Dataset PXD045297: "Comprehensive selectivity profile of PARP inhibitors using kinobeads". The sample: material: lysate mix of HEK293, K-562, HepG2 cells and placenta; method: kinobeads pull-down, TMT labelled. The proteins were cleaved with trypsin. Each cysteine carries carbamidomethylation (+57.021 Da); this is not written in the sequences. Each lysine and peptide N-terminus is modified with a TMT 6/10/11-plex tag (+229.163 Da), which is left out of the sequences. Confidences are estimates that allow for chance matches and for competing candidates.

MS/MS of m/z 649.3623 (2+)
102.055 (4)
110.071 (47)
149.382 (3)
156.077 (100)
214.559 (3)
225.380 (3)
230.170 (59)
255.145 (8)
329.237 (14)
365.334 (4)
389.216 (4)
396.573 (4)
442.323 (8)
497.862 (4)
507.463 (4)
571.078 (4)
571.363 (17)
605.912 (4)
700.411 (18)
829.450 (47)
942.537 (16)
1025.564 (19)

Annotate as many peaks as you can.
mz,ion
102.055,immonium E
110.071,immonium H
156.077,y1
230.170,cleaved tag
255.145,y2
329.237,b1
442.323,b2
571.363,b3
700.411,b4
829.450,b5
942.537,b6
1025.564,b7-H2O

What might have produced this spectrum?
VLEEELTVH
Reliability: 99%